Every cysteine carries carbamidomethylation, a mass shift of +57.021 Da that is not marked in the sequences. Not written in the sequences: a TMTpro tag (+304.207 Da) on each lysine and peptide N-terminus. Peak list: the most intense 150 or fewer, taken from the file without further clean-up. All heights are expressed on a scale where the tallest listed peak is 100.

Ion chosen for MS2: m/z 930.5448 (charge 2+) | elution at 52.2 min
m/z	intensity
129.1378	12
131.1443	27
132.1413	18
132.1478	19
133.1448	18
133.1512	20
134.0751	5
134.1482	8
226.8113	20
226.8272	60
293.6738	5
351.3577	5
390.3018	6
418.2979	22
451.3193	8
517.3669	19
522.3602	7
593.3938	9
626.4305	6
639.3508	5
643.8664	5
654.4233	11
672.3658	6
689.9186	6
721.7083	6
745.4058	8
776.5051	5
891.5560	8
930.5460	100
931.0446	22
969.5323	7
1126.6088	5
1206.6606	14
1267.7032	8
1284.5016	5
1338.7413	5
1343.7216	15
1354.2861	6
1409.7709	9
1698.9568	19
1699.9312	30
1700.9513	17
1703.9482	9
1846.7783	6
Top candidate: LVHGEEGLQAAK
Est. probability: 0.99
Modified residues: only the fixed ones; Monoisotopic mass: 1859.0762 Da; Mass error: -0.6 ppm; Matched intensity: 64%; Cleavages seen: 7 of 11; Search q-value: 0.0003; Observed mass: 1859.075 Da; Residues whose order the peaks leave open: G4-E6, G7-Q9
Assignments:
y1 451.32
y2 522.36
y3 593.39
y6 891.56
y9 1206.66
y10 1343.72
y10^2 672.37
b1 418.30
b2 517.37
b3 654.42
b6 969.53
b9 1267.70
b10 1338.74
b11 1409.77
a1 390.30
a3 626.43
parent^2 930.55
reporter ion 129.14
reporter ion 131.14
reporter ion 132.14
reporter ion 132.15
reporter ion 133.14
reporter ion 133.15
reporter ion 134.15
parent^2 13C 931.04

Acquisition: The protease used was trypsin. Data were collected on Orbitrap Fusion Lumos.